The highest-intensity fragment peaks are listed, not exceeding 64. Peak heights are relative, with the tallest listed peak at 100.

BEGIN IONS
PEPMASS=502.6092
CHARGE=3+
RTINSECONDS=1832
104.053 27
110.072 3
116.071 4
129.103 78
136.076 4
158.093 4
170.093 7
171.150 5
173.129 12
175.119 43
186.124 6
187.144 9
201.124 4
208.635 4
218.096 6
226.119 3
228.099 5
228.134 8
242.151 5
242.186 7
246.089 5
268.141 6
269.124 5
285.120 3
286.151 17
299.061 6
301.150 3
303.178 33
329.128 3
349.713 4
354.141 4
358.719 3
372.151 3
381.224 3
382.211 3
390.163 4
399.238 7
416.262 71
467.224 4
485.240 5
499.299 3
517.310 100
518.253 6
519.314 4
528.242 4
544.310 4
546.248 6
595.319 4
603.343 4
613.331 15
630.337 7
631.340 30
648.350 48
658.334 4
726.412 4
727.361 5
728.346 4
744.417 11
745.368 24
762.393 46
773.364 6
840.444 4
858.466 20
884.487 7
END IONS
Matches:
#1 IKGSTGSLNMTLQR 90%
#2 KIGSTGSLNMTLQR 5%
These differ by one swap of neighbours.
Mods: none
Elemental formula: C62H112N20O21S
Intensity explained: 70%
Cleavages seen: 9 of 13
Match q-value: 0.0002
Precursor neutral mass: 1504.806 Da
Stretches of unproven order: I1-K2, G3-G6
Explained peaks for the leading candidate: 104.053 M immonium, 158.093 y1-NH3, 173.129 int SL-CO, 175.119 y1, 186.124 int KG, 201.124 int SL, 208.635 y3++, 218.096 int NM-CO, 228.134 int LN, 242.151 int LQ, 242.186 b2, 246.089 int NM, 286.151 y2-NH3, 303.178 y2, 399.238 y3-NH3, 416.262 y3, 499.299 y4-H2O, 517.310 y4, 544.310 b6, 603.343 a7, 613.331 b7-H2O, 630.337 y5-H2O, 631.340 b7, 648.350 y5, 726.412 b8-H2O, 745.368 y6-NH3, 762.393 y6, 858.466 b9

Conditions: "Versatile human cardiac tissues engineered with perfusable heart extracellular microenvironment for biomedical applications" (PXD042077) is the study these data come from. Origin (species): Sus scrofa domesticus. Sample conditions: material: decellularized heart extracellular matrix hydrogel. Enzymatic digestion was performed using trypsin. Fragment spectra were generated by HCD and measured on Q Exactive HF.